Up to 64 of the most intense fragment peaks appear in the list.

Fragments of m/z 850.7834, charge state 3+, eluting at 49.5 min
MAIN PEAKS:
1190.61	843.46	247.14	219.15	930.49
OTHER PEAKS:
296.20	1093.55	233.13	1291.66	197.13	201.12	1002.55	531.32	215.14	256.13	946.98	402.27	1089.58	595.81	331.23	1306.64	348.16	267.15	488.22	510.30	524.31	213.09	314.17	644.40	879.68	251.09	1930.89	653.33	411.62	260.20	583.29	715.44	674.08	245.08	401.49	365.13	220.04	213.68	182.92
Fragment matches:
b2-H2O+	197.13
internal-TV	201.12
b2+	215.14
internal-PGT	256.13
b3-H2O+	296.20
internal-VVD	314.17
internal-PYS	348.16
b5-H2O+	510.30
y10++	595.81
y7+	843.46
y8+	930.49
y9+	1093.55
y10+	1190.61
y11+	1291.66
Interpretation: ITVVDLPGTYSLTPYSPEEIVTR
Conf.: 90%
Could also be: -
Calculated monoisotopic mass: 2549.3265 Da; Precursor error: +0.7 ppm; Share of listed intensity explained: 53%; Bond coverage: 6 of 22; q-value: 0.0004; Species: Chlorobaculum tepidum

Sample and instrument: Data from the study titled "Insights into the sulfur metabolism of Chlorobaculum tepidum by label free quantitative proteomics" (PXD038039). The sample is from Chlorobaculum tepidum TLS. Sample conditions: material: extracellular sulfur globules; time: 40 hours post incubation. Peptides were produced with trypsin as the protease. Fragmentation method: HCD.